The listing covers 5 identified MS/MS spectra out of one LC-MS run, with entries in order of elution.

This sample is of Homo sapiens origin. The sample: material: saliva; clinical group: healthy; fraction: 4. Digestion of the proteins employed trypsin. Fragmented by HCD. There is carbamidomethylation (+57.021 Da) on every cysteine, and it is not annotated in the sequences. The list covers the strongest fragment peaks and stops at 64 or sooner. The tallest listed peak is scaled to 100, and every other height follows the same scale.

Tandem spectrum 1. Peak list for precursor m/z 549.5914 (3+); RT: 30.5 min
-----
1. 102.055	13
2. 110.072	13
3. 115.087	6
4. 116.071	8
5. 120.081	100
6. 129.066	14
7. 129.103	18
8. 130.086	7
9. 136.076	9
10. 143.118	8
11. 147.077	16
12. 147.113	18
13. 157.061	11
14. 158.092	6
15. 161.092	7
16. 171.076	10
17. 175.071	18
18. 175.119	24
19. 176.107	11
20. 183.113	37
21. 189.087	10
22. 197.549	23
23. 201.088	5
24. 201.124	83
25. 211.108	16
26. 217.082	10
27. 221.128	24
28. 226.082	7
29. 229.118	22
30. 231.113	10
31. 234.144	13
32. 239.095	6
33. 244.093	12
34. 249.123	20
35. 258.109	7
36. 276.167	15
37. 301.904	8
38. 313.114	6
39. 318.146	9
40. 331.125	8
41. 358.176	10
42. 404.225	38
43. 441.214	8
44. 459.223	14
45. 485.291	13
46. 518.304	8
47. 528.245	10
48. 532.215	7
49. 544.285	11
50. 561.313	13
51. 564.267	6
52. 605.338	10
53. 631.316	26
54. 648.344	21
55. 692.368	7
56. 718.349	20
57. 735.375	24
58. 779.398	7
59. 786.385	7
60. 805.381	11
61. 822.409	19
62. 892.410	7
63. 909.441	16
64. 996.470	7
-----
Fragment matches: 102.055 -> a1 | 120.081 -> imm. F | 147.077 -> SS-CO internal | 157.061 -> SS-H2O internal | 158.092 -> y1-NH3 | 161.092 -> TS-CO internal | 171.076 -> TS-H2O internal | 175.071 -> SS internal | 175.119 -> y1 | 189.087 -> TS internal | 201.124 -> a2 | 211.108 -> b2-H2O | 221.128 -> FT-CO internal | 229.118 -> b2 | 231.113 -> FT-H2O internal | 249.123 -> FT internal | 276.167 -> y2 | 358.176 -> b3-H2O | 404.225 -> y3 | 459.223 -> b4-H2O | 544.285 -> y4-NH3 | 561.313 -> y4 | 564.267 -> b5 | 631.316 -> y5-NH3 | 648.344 -> y5 | 718.349 -> y6-NH3 | 735.375 -> y6 | 805.381 -> y7-NH3 | 822.409 -> y7 | 892.410 -> y8-NH3 | 909.441 -> y8 | 996.470 -> y9
First choice: EVFTSSSSSSSR(+0.98)QTR (almost certain, 98%)

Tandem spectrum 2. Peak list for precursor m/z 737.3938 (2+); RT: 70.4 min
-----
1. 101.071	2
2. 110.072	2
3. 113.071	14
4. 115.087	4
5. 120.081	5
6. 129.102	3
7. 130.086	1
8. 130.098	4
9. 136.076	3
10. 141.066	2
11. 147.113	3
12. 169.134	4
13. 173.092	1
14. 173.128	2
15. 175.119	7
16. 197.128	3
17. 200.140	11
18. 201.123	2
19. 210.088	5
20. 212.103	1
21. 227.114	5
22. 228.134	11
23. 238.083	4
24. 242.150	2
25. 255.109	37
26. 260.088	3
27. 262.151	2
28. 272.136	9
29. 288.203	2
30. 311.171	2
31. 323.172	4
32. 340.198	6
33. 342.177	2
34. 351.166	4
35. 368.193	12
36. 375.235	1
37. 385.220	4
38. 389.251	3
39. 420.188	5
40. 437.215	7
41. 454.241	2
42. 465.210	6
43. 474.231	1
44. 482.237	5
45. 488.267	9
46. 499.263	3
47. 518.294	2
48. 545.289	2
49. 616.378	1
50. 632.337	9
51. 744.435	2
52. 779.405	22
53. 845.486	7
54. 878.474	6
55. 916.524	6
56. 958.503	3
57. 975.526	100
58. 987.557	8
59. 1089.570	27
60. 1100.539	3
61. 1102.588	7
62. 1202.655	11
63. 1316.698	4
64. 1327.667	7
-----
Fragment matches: 120.081 -> imm. F | 130.098 -> a1 | 169.134 -> PV-CO internal | 175.119 -> y1 | 197.128 -> PV internal | 200.140 -> NL-CO internal | 212.103 -> NP internal | 228.134 -> NL internal | 255.109 -> b2-NH3 | 272.136 -> b2 | 288.203 -> y2 | 311.171 -> NPV internal | 342.177 -> NLN internal | 368.193 -> b3-NH3 | 385.220 -> b3 | 389.251 -> y3 | 482.237 -> b4-NH3 | 488.267 -> y8 2+ | 499.263 -> b4 | 518.294 -> y4 | 545.289 -> y9 2+ | 632.337 -> y5 | 779.405 -> y6 | 878.474 -> y7 | 958.503 -> y8-NH3 | 975.526 -> y8 | 1089.570 -> y9 | 1202.655 -> y10 | 1316.698 -> y11
First choice: R(+0.98)NLNPVFNETLR (almost certain, 98%)

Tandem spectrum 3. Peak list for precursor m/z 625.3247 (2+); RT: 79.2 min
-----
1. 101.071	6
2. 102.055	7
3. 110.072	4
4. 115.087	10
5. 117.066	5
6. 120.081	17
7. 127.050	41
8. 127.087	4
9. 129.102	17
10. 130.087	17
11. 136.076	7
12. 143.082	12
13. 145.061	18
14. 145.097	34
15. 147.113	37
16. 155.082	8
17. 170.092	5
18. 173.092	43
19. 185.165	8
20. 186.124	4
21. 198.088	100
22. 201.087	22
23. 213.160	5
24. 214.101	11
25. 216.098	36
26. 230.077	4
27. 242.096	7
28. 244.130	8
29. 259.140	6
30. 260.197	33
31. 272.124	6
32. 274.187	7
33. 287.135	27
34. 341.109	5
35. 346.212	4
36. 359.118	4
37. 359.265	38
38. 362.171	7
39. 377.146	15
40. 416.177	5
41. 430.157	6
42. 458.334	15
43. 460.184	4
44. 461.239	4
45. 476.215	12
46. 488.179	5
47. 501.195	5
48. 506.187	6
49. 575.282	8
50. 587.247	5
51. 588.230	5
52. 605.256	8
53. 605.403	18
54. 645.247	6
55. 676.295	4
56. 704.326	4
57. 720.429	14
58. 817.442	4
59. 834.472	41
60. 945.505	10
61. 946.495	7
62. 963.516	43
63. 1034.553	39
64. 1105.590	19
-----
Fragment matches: 102.055 -> imm. E | 115.087 -> AA-CO internal | 117.066 -> a1 | 120.081 -> imm. F | 129.102 -> y1-H2O | 130.087 -> y1-NH3 | 143.082 -> AA internal | 145.061 -> b1 | 147.113 -> y1 | 173.092 -> AE-CO internal | 185.165 -> VL-CO internal | 198.088 -> b2-H2O | 201.087 -> AE internal | 213.160 -> VL internal | 216.098 -> b2 | 230.077 -> ND internal | 259.140 -> a3 | 260.197 -> y2 | 272.124 -> AAE internal | 287.135 -> b3 | 341.109 -> END-H2O internal | 346.212 -> FVV internal | 359.118 -> END internal | 359.265 -> y3 | 362.171 -> DFV internal | 377.146 -> NDF internal | 416.177 -> b4 | 430.157 -> AEND internal | 458.334 -> y4 | 461.239 -> DFVV internal | 476.215 -> NDFV internal | 506.187 -> ENDF internal | 605.403 -> y5 | 645.247 -> b6 | 720.429 -> y6 | 817.442 -> y7-NH3 | 834.472 -> y7 | 945.505 -> y8-H2O | 946.495 -> y8-NH3 | 963.516 -> y8 | 1034.553 -> y9 | 1105.590 -> y10
First choice: (+43.01)-TAAENDFVVLK (almost certain, 99%)

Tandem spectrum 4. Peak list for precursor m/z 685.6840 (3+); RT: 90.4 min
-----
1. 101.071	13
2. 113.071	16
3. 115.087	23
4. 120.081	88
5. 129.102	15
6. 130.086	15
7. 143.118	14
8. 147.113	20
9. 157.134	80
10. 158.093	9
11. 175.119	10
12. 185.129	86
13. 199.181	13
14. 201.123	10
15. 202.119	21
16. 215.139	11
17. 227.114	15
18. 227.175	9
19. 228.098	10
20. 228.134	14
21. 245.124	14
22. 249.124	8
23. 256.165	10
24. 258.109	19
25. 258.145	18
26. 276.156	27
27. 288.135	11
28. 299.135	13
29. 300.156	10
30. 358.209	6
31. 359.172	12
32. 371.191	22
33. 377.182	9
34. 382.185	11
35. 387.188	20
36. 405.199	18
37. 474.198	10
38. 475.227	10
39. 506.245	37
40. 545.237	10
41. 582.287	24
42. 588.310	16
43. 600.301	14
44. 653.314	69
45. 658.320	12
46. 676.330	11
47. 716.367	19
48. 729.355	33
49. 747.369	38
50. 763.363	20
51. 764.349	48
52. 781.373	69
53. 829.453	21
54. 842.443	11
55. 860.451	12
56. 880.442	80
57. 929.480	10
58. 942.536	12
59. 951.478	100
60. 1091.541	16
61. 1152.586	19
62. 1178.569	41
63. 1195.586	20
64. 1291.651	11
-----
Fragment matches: 101.071 -> imm. Q | 120.081 -> imm. F | 129.102 -> y1-H2O | 130.086 -> y1-NH3 | 147.113 -> y1 | 157.134 -> a2 | 185.129 -> b2 | 201.123 -> LS internal | 227.114 -> SR(+0.98)-H2O internal | 228.134 -> VQ internal | 245.124 -> SR(+0.98) internal | 249.124 -> TF internal | 256.165 -> b3 | 258.109 -> AAD internal | 258.145 -> y2-H2O | 276.156 -> y2 | 358.209 -> LSR(+0.98) internal | 359.172 -> QFT-H2O internal | 371.191 -> b4 | 377.182 -> QFT internal | 382.185 -> y6-H2O 2+ | 387.188 -> y3-H2O | 405.199 -> y3 | 506.245 -> y4 | 582.287 -> b7-H2O | 588.310 -> b12 2+ | 600.301 -> b7 | 653.314 -> y5 | 729.355 -> b8-H2O | 747.369 -> b8 | 763.363 -> y6-H2O | 764.349 -> y6-NH3 | 781.373 -> y6 | 842.443 -> b9-H2O | 860.451 -> b9 | 880.442 -> y7 | 929.480 -> b10-H2O | 951.478 -> y8 | 1091.541 -> y9-NH3 | 1178.569 -> y10-NH3 | 1195.586 -> y10 | 1291.651 -> y11-NH3
First choice: LAADAGTFLSR(+0.98)AVQFTEEK (almost certain, 99%)

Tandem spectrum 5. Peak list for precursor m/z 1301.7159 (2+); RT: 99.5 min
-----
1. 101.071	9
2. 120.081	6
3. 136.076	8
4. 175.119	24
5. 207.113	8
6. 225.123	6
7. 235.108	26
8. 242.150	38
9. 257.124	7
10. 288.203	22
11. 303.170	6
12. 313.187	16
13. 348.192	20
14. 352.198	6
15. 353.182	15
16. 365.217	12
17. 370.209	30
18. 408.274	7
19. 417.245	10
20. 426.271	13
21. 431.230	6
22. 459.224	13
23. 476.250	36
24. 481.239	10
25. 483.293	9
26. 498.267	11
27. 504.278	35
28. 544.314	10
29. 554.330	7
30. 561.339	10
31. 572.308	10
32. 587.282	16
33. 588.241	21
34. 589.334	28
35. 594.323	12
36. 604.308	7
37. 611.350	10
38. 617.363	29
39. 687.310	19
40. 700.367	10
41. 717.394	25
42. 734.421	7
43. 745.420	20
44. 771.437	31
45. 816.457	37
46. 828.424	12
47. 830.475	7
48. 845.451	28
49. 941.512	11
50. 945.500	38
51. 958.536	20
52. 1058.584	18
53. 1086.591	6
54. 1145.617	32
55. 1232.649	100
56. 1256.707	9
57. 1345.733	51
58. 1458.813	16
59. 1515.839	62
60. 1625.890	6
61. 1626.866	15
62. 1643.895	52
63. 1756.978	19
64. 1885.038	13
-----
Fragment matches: 101.071 -> imm. Q | 136.076 -> imm. Y | 175.119 -> y1 | 207.113 -> a2 | 235.108 -> b2 | 242.150 -> LQ internal | 257.124 -> QQ internal | 288.203 -> y2 | 313.187 -> ALQ internal | 348.192 -> b3 | 370.209 -> QLQ internal | 417.245 -> y3 | 426.271 -> ALQL internal | 459.224 -> b4-NH3 | 476.250 -> b4 | 483.293 -> LQLQ internal | 498.267 -> QLQQ internal | 504.278 -> y4 | 561.339 -> a5 | 572.308 -> b5-NH3 | 589.334 -> b5 | 617.363 -> y5 | 700.367 -> b6-NH3 | 717.394 -> b6 | 745.420 -> y6 | 816.457 -> y7 | 828.424 -> b7-NH3 | 845.451 -> b7 | 941.512 -> b8-NH3 | 945.500 -> y8 | 958.536 -> b8 | 1058.584 -> y9 | 1086.591 -> b9 | 1145.617 -> y10 | 1232.649 -> y11 | 1256.707 -> b11 | 1345.733 -> y12 | 1458.813 -> y13 | 1515.839 -> y14 | 1625.890 -> y15-H2O | 1626.866 -> y15-NH3 | 1643.895 -> y15 | 1756.978 -> y16 | 1885.038 -> y17
First choice: YALQLQQIQGLISSIEAQLSELR with an M+1 precursor (highly likely, 90%)